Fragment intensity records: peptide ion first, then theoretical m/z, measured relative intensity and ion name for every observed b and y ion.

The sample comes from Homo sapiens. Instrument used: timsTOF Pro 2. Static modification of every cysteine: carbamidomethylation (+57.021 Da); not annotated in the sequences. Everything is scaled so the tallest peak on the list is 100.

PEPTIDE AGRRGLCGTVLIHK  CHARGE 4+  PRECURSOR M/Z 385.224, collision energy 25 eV
[
284.172=70 y2
386.206=63 b7^2
397.256=59 y3
414.716=56 b8^2
465.240=71 b9^2
510.340=100 y4
514.775=86 b10^2
571.317=39 b11^2
609.408=61 y5
1028.542=30 b10
1141.626=27 b11
]

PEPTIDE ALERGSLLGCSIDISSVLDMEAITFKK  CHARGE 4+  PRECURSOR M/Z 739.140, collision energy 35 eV
[
420.751=78 b8^2
422.276=25 y3
527.294=55 b5
614.326=53 b6
636.408=29 y5
691.373=45 y12^2
707.445=52 y6
727.410=100 b7
791.431=9 y14^2
830.422=50 b16^2
840.494=63 b8
848.945=48 y15^2
897.515=41 b9
905.487=31 y16^2
949.003=81 y17^2
967.528=37 y8
1029.018=29 y18^2
1057.529=38 y19^2
1057.546=36 b10
1059.532=5 b20^2
1082.555=26 y9
1144.578=33 b11
1195.639=14 y10
1294.708=28 y11
1372.689=26 b13
1381.740=33 y12
1468.772=21 y13
]

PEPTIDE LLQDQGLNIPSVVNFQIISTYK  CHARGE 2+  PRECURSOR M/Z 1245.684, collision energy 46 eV
[
355.234=59 b3
498.256=80 y4
598.320=64 b5
611.340=71 y5
768.425=47 b7
882.468=58 b8
995.552=100 b9
999.551=51 y8
1113.594=44 y9
1212.662=45 y10
1278.705=35 b12
1311.731=62 y11
1377.774=49 b13
1495.816=17 y13
]

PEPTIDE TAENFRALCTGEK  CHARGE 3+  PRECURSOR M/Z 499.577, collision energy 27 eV
[
276.155=13 y2
333.177=14 y3
360.177=5 b6^2
434.225=21 y4
452.238=14 b8^2
467.742=14 y8^2
532.253=13 b9^2
541.277=29 y9^2
563.246=7 b5
594.255=16 y5
598.298=33 y10^2
662.819=100 y11^2
698.338=99 y12^2
707.339=16 y6
778.376=9 y7
903.468=7 b8
934.477=10 y8
1063.499=6 b9
1081.546=10 y9
1195.589=4 y10
1221.568=5 b11
]

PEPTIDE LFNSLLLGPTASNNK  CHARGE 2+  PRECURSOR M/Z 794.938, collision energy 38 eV
[
375.203=95 b3
462.231=44 y4
462.235=100 b4
575.319=91 b5
901.474=79 y9
1014.558=29 y10
1127.642=51 y11
1127.646=94 b11
1214.678=36 b12
1328.721=77 y13
1442.764=94 b14
]

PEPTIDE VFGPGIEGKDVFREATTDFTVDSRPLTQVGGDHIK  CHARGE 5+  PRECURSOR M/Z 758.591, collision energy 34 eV
[
247.144=2 b2
260.197=8 y2
285.156=13 y5^2
304.166=13 b3
313.666=22 y6^2
363.201=11 y7^2
397.256=12 y3
427.230=8 y8^2
458.240=8 b5
477.754=18 y9^2
512.283=11 y4
550.293=5 b11^2
569.304=21 y5
571.324=7 b6
582.822=10 y11^2
626.326=86 y6
660.873=9 y12^2
700.366=6 b7
701.878=5 b13^2
704.389=31 y13^2
725.394=36 y7
757.388=10 b8
761.902=100 y14^2
766.399=5 b14^2
801.917=12 b15^2
811.436=47 y15^2
852.441=5 b16^2
853.453=22 y8
861.960=66 y16^2
885.483=6 b9
902.965=4 b17^2
935.495=15 y17^2
954.500=4 y9
960.479=43 b18^2
993.008=6 y18^2
1000.510=5 b10
1034.013=16 b19^2
1043.532=9 y19^2
1067.584=6 y10
1084.537=36 b20^2
1099.578=6 b11
1134.071=10 b21^2
1164.637=7 y11
1191.584=4 b22^2
1345.680=3 y24^2
1468.743=7 b27^2
1609.807=5 y29^2
]

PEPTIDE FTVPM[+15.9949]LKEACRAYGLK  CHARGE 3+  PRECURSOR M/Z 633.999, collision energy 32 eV
[
317.218=48 y3
445.245=49 b4
592.280=32 b5
598.316=32 y10^2
776.902=100 y13^2
826.437=5 y14^2
833.459=36 b7
876.960=59 y15^2
877.442=69 b15^2
938.488=25 y8
1193.569=20 b10
1308.709=22 y11
]